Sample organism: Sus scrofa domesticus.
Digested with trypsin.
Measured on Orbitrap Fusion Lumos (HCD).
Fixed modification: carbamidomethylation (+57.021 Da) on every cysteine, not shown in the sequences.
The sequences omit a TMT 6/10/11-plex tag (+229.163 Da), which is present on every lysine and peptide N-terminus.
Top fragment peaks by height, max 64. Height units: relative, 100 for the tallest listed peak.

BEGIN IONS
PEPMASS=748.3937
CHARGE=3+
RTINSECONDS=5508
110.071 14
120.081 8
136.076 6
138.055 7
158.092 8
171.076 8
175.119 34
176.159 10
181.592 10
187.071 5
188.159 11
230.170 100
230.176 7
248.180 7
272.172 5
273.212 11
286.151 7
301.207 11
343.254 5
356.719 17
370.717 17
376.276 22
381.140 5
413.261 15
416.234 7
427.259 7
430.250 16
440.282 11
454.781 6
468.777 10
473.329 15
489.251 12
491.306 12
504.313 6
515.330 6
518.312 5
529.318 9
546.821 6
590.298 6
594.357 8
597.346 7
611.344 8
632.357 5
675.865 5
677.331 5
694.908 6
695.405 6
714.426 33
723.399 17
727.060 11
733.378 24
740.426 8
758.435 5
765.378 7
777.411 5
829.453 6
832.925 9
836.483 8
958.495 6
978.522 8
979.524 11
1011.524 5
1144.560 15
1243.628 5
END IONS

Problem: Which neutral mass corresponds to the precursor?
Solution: 2242.159 Da, found by subtracting 1.00728 from the m/z and multiplying the difference by 3.

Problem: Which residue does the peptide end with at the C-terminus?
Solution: Arginine [R].

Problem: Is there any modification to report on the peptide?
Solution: Yes, it is modified: oxidation on M7.

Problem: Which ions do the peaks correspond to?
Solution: y1 +R = 175.119; y4 +IVQ = 515.330; y6 +AQ = 714.426; y7 +D = 829.453; y8 +E = 958.495; y10 +GE = 1144.560; y11 +V = 1243.628; b1 +A = 301.207; b5 = 740.426; b5^2 = 370.717; b6^2 +L = 427.259; b12^2 = 765.378; y1-17 = 158.092; y2-17 = 286.151; b2-17 = 440.282; b4-17 = 594.357; b5-17 = 723.399; b6-17 = 836.483; a1 = 273.212; precursor-64^3 = 727.060; cleaved tag = 230.170

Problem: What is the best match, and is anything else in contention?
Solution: ARPGELM(+15.99)VGEEDAQIVQR, very high

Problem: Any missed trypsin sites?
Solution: No, none.